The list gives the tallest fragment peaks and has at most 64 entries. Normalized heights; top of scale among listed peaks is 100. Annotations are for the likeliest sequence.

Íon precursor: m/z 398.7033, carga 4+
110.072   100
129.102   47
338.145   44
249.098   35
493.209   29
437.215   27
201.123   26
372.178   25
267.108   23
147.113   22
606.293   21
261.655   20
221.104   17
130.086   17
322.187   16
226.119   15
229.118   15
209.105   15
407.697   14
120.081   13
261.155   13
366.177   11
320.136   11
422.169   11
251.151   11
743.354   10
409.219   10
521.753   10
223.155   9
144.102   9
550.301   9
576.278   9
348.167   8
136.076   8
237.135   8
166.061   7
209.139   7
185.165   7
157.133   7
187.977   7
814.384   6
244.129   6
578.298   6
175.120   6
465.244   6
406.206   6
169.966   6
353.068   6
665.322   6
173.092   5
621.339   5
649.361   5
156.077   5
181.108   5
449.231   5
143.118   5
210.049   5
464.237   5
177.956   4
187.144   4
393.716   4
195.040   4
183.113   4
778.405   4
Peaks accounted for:
147.113: y1
422.169: y3
493.209: y4
606.293: y5
743.354: y6
372.178: y6++
814.384: y7
407.697: y7++
464.237: y8++
521.753: y9++
348.167: y9+++
578.298: y10++
338.145: b3
437.215: b4
550.301: b5
665.322: b6
778.405: b7
129.102: y1-H2O
130.086: y1-NH3
244.129: y2-H2O
320.136: b3-H2O
173.092: a2
409.219: a4
181.108: int(AH-CO)
201.123: int(LD-CO)
209.105: int(AH)
209.139: int(HV-CO)
223.155: int(HI-CO)
229.118: int(LD)
237.135: int(HV)
249.098: int(EH-H2O)
251.151: int(HI)
267.108: int(EH)
322.187: int(LAH)
366.177: int(EHV)
465.244: int(HVLD)
110.072: H immonium
Best candidate: AEHVLDLAHIAC[Carbamidomethyl]N[Deamidated]K [98%]
Chemical formula: C68H110N20O22S
Calculated mass: 1590.7824 Da
Error: +1.0 ppm
Bond coverage: 10 of 13
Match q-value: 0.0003
From protein: Serine hydroxymethyltransferase (mel-32, P50432)
Residues: 398-411
Precursor neutral mass: 1590.784 Da
Order not fixed by the main ion series: A1-H3, C12-N13

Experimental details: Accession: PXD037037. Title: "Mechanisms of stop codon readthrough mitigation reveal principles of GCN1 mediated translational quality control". The study's record names Caenorhabditis elegans and Homo sapiens. Digestion protease: trypsin. Instrument: Q Exactive HF; fragmentation: HCD.